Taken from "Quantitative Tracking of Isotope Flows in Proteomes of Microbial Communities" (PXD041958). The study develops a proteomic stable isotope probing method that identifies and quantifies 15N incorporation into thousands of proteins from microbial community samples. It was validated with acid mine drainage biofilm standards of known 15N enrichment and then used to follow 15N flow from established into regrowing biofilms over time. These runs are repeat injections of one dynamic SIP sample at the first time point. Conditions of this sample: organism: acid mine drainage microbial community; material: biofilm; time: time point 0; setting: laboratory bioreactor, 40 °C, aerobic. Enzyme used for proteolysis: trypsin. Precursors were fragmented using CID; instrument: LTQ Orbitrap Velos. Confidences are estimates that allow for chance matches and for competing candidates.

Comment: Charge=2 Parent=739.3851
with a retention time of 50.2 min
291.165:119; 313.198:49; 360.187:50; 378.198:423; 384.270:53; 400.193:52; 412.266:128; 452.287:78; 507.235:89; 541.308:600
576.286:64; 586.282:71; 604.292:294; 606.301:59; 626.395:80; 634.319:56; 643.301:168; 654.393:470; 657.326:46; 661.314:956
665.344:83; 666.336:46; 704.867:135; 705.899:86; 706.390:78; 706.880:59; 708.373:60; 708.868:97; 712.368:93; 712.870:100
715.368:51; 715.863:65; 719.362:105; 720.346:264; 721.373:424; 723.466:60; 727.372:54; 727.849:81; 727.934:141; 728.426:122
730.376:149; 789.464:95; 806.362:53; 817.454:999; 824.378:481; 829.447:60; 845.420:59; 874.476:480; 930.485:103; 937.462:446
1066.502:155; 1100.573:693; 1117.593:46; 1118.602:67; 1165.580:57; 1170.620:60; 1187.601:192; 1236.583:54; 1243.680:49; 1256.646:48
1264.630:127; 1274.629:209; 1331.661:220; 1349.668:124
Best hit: GRVVELYGPESSGK
How sure: 99%
PTMs: none | Molecular formula: C64H104N18O22 | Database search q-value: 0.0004
Ions assigned: 291.17 is y3, 313.20 is b3, 360.19 is y4-H2O, 378.20 is y4, 384.27 is a4, 412.27 is b4, 507.24 is y5, 541.31 is b5, 586.28 is y6-H2O, 604.29 is y6, 626.40 is a6, 643.30 is y7-H2O, 654.39 is b6, 657.33 is b13-H2O²⁺, 661.31 is y7, 666.34 is b13²⁺, 730.38 is precursor-H2O²⁺, 789.46 is a7, 806.36 is y8-H2O, 817.45 is b7, 824.38 is y8, 874.48 is b8, 937.46 is y9, 1066.50 is y10, 1100.57 is b10, 1165.58 is y11, 1187.60 is b11, 1264.63 is y12, 1274.63 is b12, 1331.66 is b13